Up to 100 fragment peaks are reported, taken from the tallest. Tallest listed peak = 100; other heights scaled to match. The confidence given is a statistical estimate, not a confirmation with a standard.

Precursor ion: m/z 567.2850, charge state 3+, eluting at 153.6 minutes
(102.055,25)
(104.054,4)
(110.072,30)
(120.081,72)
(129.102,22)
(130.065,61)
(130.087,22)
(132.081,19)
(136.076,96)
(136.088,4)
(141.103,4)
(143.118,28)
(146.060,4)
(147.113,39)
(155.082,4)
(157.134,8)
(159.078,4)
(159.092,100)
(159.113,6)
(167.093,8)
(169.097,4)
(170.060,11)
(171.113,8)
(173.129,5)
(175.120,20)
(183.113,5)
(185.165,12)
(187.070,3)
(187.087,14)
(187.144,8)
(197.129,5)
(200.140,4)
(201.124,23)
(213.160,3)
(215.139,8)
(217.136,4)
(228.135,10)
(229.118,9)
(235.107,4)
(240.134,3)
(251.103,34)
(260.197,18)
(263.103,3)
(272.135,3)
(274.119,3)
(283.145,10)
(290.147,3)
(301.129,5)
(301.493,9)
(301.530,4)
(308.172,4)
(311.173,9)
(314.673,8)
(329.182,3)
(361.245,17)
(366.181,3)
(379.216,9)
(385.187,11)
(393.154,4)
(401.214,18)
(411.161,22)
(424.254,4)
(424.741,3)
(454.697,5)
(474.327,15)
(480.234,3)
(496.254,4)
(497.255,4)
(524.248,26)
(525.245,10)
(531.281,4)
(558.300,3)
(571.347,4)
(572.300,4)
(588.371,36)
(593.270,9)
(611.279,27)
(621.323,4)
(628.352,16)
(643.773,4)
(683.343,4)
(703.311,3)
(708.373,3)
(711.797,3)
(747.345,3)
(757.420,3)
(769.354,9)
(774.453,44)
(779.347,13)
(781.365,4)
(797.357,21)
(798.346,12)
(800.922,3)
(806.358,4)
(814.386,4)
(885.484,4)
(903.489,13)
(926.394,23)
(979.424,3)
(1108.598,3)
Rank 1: TDH[Carbamidomethyl]LSWEWNLTIK, probability 0.50 or [Carbamidomethyl]-TDHLSWEWNLTIK, probability 0.35
The doubt is over which residue is modified.
Neutral mass: 1698.833 Da
What each peak is, taking the likeliest candidate: W immonium 159.09; y6 774.45; y1 147.11; y5 588.37; H immonium 110.07; b5 611.28; b4 524.25; E immonium 102.06; b7 926.39; y1-NH3 130.09; b3 411.16; y1-H2O 129.10; b6 797.36; y2 260.20; y3 361.25; y4 474.33; b6-H2O 779.35; y7 903.49; b5-H2O 593.27; int. NLT-H2O 311.17; y6-NH3^2+ 379.22; b7-H2O^2+ 454.70; y5-NH3 571.35; y7-H2O 885.48; b3-H2O 393.15; a4 496.25; y6-NH3 757.42; int. NLT 329.18

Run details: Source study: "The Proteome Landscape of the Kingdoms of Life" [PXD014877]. Automated in-StageTip (PreOmics iST) lysis, reduction and alkylation at 95 °C, trypsin/LysC digestion; eukaryotic peptides fractionated into 8 high-pH reversed-phase fractions; nanoLC on uPAC micropillar columns, label-free DDA on Q Exactive HF-X. Sample details: organism: Gallus gallus; fraction: high-pH fraction 7. Digest: trypsin. Fragmentation: HCD.